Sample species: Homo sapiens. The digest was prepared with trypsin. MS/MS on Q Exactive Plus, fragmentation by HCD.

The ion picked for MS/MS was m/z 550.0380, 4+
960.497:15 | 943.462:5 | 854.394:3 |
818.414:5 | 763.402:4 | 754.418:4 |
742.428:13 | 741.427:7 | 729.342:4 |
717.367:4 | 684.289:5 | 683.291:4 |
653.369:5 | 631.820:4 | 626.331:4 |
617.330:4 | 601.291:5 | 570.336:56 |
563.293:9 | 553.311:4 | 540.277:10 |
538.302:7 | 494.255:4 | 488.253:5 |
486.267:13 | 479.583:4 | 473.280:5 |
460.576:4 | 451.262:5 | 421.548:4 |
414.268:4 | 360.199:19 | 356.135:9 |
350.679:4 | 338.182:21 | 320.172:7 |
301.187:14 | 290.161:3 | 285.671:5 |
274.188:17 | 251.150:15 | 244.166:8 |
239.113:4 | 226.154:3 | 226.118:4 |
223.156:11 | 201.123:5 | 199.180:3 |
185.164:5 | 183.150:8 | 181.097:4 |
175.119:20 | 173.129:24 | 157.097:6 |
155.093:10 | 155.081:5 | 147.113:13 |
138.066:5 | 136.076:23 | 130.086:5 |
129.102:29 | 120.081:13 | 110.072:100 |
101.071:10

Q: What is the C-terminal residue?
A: Arginine (R).

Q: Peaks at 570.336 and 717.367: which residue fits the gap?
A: The step is 147.031; methionine (M) with oxidation has residue mass 147.035 and matches it.

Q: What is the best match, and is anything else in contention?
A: SLHLSPQHITHQTM[Oxidation]PIGQR
Estimated confidence: 0.99

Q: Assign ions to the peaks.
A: imm H = 110.07; y5+ = 570.34; a2+ = 173.13; b3+ = 338.18; y1+ = 175.12; y3+ = 360.20; LH internal = 251.15; LH-CO internal = 223.16; imm Q = 101.07; b3-H2O+ = 320.17; b5+ = 538.30; b2+ = 201.12; y6-CH4SO+ = 653.37; b4+ = 451.26; y4+ = 473.28; y5++ = 285.67; y7+ = 818.41; y6-NH3++ = 350.68; b12+++ = 460.58; b6-H2O+ = 617.33; y7-CH4SO+ = 754.42; TH internal = 239.11; PQ internal = 226.12; y5-NH3+ = 553.31; b7+ = 763.40; b11++ = 626.33; y6+ = 717.37; b13+++ = 494.26